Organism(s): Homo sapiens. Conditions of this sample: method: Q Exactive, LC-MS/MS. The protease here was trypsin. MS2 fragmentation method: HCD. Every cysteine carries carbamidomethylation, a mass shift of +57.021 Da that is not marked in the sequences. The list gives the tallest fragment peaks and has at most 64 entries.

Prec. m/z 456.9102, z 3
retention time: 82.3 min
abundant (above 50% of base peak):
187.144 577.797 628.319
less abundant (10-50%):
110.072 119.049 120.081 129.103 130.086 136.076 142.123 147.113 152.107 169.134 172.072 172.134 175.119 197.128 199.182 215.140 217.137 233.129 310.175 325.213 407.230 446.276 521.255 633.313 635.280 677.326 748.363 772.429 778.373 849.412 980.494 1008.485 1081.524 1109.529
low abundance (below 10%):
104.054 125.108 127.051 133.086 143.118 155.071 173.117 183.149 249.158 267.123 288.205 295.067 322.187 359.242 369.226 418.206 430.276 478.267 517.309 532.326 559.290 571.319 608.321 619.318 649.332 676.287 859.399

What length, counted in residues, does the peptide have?
11 residues in total.

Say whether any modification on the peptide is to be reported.
No modification to report.

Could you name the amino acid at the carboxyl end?
That is lysine (K).

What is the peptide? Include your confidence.
1) LTLYRDEAPYK | 99%

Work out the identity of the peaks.
129.10 y1-H2O, 130.09 y1-NH3, 136.08 imm(Y), 147.11 y1, 187.14 a2, 197.13 b2-H2O, 215.14 b2, 310.18 y2, 407.23 y3, 478.27 y4, 521.26 y8^2, 577.80 y9^2, 619.32 y10-H2O^2, 628.32 y10^2

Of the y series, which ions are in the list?
y1, y2, y3, y4, y8, y9 and y10.

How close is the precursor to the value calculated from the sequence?
Error +0.2 ppm vs. calculated m/z 456.9101.

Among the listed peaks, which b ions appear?
b2.

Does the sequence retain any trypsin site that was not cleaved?
1, namely after R5.